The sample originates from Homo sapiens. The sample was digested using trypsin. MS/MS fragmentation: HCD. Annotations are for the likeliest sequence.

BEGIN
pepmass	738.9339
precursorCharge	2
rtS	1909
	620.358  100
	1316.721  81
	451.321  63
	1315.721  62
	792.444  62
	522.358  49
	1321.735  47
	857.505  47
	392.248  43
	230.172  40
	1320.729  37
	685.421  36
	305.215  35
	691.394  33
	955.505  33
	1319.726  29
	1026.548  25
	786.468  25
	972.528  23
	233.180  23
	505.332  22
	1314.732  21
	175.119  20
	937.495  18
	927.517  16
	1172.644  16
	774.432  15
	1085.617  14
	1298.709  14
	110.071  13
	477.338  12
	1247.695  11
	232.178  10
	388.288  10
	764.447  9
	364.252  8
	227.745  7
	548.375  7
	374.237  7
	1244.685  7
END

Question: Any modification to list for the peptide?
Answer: Yes. Modification list: a TMTpro tag on the N-terminus and a TMTpro tag on K8.

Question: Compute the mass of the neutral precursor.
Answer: Using (m/z − 1.00728) × 2, the mass is 1475.853 Da.

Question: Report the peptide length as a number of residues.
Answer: It has 8 residues.

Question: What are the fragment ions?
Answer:
451.32	y1 +K(+304.21)
522.36	y2 +A
685.42	y3 +Y
786.47	y4 +T
857.51	y5 +A
972.53	y6 +D
1085.62	y7 +I
392.25	b1 +(+304.21)-S
505.33	b2 +I
620.36	b3 +D
691.39	b4 +A
792.44	b5 +T
955.51	b6 +Y
1026.55	b7 +A
774.43	b5-H2O
937.50	b6-H2O
364.25	a1
477.34	a2
764.45	a5
927.52	a6
305.22	intact tag

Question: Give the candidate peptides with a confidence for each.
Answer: (+304.21)-SIDATYAK(+304.21) (high, 99%)

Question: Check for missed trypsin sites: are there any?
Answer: It has none.

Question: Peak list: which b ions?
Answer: b1, b2, b3, b4, b5, b6 and b7.